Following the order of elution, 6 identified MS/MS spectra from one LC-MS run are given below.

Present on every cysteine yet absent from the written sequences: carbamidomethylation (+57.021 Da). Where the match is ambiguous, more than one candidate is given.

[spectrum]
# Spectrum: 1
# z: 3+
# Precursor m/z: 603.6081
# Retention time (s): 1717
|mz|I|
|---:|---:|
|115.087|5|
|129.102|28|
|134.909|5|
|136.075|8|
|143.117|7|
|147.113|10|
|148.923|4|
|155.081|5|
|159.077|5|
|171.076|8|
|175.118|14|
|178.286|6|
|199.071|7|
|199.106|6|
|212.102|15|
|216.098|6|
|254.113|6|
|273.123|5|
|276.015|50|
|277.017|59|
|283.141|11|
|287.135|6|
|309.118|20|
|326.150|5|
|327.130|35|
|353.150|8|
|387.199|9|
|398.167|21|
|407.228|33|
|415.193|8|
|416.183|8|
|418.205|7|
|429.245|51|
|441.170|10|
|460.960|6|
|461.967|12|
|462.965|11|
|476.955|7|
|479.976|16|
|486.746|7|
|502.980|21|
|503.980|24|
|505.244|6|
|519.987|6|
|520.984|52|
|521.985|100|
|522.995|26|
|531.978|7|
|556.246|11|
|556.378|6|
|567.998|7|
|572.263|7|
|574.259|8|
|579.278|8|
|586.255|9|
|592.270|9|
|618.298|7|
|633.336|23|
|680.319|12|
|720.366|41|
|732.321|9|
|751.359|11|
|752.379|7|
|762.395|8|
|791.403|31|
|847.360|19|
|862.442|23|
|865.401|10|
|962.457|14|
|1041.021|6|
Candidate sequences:
  KYDPNNDPNATGDPYK - 90%
Backbone bonds with an ion: 9 of 15
Ion assignments: y3 (407.23) | y1-H2O (129.10) | b7 (847.36) | y9 (962.46) | y6 (680.32) | b10-H2O 2+ (556.25) | y7 (751.36) | y8 (865.40) | y1 (147.11) | b6 (732.32) | immonium Y (136.08) | y5 (579.28) | b5 (618.30)
Looks chimeric with: ESQAASGFPNAK (2+, m/z 603.79): y4 (429.25) | y6 (633.34) | y7 (720.37) | y8 (791.40) | y9 (862.44)

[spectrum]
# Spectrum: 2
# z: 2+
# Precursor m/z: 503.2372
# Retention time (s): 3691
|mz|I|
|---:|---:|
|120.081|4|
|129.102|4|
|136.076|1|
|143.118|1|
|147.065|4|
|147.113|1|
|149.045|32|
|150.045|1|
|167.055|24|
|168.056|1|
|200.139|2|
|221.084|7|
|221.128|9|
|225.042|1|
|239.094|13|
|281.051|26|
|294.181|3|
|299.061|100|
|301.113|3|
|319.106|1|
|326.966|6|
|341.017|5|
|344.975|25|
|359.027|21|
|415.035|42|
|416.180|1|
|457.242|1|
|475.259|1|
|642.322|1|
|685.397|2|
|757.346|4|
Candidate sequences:
  TFDNAYFK - 90%
Backbone bonds with an ion: 5 of 7
Ion assignments: a2 (221.13) | y1-H2O (129.10) | y6 (757.35) | immonium F (120.08) | y2 (294.18) | immonium Y (136.08) | y1 (147.11) | y5 (642.32) | y3 (457.24)

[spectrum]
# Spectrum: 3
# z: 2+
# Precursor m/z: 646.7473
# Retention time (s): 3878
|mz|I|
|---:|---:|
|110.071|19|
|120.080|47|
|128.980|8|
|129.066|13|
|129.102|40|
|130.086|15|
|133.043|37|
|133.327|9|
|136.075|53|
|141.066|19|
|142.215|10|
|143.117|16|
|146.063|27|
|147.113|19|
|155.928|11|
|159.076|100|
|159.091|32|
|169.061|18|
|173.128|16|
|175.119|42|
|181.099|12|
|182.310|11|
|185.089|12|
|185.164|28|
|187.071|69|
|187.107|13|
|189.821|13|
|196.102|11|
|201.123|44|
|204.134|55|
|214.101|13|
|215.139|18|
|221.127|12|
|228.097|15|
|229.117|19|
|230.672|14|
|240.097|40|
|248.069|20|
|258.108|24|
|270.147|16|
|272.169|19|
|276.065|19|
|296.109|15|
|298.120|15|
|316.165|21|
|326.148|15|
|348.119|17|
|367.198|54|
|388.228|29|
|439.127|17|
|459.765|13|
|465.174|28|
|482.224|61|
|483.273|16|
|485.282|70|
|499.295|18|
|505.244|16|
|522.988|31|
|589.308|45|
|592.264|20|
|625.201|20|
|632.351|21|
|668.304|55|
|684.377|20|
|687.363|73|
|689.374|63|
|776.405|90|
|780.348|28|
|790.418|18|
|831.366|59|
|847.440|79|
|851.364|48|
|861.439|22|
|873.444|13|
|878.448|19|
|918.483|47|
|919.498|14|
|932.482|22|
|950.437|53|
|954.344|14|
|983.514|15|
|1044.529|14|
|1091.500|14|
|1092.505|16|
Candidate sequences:
  DADCYWDYGK - 99%
Backbone bonds with an ion: 7 of 9
Ion assignments: a2 (159.08) | b2 (187.07) | y4 (482.22) | y6 (831.37) | y5 (668.30) | y2 (204.13) | y3 (367.20) | immonium Y (136.08) | y1-H2O (129.10) | immonium C(cam) (133.04) | immonium W (159.09) | internal YWD (465.17) | y1 (147.11) | b2-H2O (169.06) | internal DCY (439.13) | y1-NH3 (130.09) | y2-NH3 (187.11)

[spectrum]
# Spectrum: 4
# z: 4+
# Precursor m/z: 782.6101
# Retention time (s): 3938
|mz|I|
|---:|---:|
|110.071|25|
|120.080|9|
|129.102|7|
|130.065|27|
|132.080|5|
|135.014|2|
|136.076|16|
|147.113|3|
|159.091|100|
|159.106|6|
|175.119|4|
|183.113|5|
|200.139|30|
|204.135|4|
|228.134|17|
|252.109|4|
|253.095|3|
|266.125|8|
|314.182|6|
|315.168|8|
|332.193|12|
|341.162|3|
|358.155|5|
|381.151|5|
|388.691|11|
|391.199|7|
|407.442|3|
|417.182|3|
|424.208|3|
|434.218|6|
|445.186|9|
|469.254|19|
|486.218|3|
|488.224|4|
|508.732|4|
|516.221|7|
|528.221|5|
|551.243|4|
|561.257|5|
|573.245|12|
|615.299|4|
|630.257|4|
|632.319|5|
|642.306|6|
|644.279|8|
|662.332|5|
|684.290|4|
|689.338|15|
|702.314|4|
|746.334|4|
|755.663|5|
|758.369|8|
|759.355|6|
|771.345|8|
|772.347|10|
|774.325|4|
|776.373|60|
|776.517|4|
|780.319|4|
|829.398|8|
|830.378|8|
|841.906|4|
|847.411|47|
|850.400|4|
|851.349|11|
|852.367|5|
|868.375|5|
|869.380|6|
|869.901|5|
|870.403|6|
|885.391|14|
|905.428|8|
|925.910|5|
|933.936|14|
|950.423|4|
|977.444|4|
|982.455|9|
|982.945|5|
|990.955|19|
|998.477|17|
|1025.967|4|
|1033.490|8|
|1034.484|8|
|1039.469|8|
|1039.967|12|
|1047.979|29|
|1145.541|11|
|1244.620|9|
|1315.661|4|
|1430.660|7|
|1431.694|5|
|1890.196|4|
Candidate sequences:
  NLYNHENIFVADHGGGAGNNWASGYHQGK - 99%
Backbone bonds with an ion: 24 of 28 | From protein: Tubulin gamma-1 chain (TUBG1, P38557)
Ion assignments: immonium W (159.09) | y7 (776.37) | y8 (847.41) | a2 (200.14) | b20 2+ (1047.98) | immonium H (110.07) | y4 (469.25) | b19 2+ (990.96) | b8 (998.48) | b2 (228.13) | immonium Y (136.08) | y6 (689.34) | b7 (885.39) | b18 2+ (933.94) | y3 (332.19) | b20-NH3 2+ isotope (1039.97) | b9 (1145.54) | y7 2+ (388.69) | y16-NH3 2+ (772.35) | b19-NH3 2+ (982.46) | internal SGYH (445.19) | immonium F (120.08) | b10 (1244.62) | y3-NH3 (315.17) | y8-NH3 (830.38) | internal HQ (266.13) | b17 2+ (905.43) | b20-NH3 2+ (1039.47) | y8-H2O (829.40) | y7-H2O (758.37) | y9 isotope (1034.48) | y9 (1033.49) | b6 (771.35) | y1-H2O (129.10) | b3 (391.20) | b12 (1430.66) | y7-NH3 (759.36) | y3-H2O (314.18) | b16 2+ isotope (870.40) | b5 (642.31) | y20-H2O 2+ (982.95) | b7-NH3 (868.38) | internal NHE (381.15) | b15 3+ (561.26) | b16 2+ (869.90) | internal GYH (358.16) | y5 (632.32) | b4-NH3 (488.22) | b11 (1315.66) | internal NH (252.11) | y2 (204.14) | y9-NH3 2+ (508.73) | y5-NH3 (615.30) | y8 2+ (424.21) | internal DH (253.10) | y1 (147.11)

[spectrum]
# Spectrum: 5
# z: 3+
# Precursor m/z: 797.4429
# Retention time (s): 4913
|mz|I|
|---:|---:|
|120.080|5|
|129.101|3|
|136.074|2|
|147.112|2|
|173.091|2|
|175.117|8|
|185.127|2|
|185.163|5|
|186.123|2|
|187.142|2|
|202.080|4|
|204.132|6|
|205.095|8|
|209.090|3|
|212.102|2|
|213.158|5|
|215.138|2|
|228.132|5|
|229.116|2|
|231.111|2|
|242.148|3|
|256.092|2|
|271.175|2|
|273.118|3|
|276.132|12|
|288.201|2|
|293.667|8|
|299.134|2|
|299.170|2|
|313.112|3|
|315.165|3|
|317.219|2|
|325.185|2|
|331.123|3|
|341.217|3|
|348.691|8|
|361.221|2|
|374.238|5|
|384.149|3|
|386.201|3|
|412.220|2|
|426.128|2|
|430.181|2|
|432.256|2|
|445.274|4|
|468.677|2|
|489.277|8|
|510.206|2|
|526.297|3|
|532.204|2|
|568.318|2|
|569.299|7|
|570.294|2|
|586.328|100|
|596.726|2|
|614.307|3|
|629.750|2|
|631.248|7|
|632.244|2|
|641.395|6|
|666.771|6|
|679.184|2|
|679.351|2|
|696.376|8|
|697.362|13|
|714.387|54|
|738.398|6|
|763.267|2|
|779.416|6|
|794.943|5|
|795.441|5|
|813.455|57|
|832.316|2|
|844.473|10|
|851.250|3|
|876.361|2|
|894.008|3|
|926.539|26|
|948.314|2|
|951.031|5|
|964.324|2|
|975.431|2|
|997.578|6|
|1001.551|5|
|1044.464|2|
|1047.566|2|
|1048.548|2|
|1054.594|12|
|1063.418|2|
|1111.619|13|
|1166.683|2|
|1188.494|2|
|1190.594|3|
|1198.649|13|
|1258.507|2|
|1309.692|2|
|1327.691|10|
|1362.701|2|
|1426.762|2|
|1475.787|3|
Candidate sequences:
  FGALTNVVIPRPSPNGEPVAGLGK - 90%
Backbone bonds with an ion: 14 of 23
Ion assignments: b3 (276.13) | y17 2+ (844.47) | b2 (205.10) | y2 (204.13) | y15 2+ (738.40) | y7 (641.40) | y16 2+ isotope (795.44) | immonium F (120.08) | y4 (374.24) | y16 2+ (794.94) | y19 2+ (951.03) | y20 2+ (1001.55) | y5 (445.27) | y18 2+ (894.01) | y1-H2O (129.10) | y15 (1475.79) | y2-H2O (186.12) | y1 (147.11) | y3 (317.22)

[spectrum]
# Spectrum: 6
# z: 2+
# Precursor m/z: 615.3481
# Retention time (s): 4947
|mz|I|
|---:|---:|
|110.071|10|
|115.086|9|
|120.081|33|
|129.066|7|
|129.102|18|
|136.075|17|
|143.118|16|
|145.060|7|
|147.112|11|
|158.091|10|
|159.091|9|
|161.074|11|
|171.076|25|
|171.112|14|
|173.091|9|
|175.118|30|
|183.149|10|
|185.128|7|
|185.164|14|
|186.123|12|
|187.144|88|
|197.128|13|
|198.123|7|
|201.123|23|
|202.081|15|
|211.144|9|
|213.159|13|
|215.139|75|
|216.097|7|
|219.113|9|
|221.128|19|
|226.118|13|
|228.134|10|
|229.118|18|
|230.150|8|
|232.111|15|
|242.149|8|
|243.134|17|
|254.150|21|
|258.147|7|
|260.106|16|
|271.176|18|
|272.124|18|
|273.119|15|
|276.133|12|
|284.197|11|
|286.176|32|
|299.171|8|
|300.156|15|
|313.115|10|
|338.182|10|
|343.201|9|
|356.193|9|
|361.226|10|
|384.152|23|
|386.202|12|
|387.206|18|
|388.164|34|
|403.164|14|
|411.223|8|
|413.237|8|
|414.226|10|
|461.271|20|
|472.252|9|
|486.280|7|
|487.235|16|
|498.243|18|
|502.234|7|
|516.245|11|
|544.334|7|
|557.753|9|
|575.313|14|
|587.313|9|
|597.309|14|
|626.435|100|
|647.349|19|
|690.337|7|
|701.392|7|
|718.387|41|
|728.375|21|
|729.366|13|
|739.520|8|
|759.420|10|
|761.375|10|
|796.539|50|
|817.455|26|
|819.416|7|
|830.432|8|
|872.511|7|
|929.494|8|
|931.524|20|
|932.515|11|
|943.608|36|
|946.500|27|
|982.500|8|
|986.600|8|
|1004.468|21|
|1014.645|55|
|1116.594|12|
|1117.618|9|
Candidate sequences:
  LGIEVAWSQVK - 90%
Backbone bonds with an ion: 8 of 10
Ion assignments: y6 (718.39) | y8 (946.50) | y7 (817.46) | y4 (461.27) | y5 (647.35) | y1-H2O (129.10) | a2 (143.12) | b2 (171.11) | y10 (1116.59) | y1 (147.11) | b3 (284.20) | immonium W (159.09) | b4 (413.24)

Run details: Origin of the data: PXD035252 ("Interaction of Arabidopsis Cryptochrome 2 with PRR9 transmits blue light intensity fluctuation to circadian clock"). Species sampled: Arabidopsis thaliana. The sample: genotype: PRR9:PRR9-GFP transgenic; material: seedlings; treatment: blue light 40 µmol m-2 s-1; time: 5 h blue light from ZT0 (ZT5); medium: MS medium with 3% sucrose; extract: GFP-Trap immunoprecipitation of PRR9-GFP, on-bead trypsin digest. Proteins were digested with trypsin. Instrument: Orbitrap Fusion Lumos, HCD.